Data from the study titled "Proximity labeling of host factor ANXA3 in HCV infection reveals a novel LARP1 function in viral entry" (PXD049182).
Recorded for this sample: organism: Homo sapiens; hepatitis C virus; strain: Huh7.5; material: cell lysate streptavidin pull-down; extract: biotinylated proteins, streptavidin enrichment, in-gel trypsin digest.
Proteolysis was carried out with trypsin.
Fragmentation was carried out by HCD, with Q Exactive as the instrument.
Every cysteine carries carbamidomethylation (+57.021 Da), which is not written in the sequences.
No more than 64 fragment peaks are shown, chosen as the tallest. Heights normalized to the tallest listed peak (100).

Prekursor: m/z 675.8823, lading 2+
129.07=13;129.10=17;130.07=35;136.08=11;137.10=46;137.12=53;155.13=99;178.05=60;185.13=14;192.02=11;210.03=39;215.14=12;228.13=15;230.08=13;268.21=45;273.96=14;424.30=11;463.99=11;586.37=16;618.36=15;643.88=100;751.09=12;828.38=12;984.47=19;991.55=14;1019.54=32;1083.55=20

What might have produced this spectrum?
- DM(+15.99)R(+10.01)QTVAVGVIK(+8.01): high

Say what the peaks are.
y1 155.13; y2 268.21; y4 424.30; y11^2+ 618.36; b7 828.38; b9 984.47; b10 1083.55; y1-H2O 137.12; y11-CH4SO^2+ 586.37; int. AVG 228.13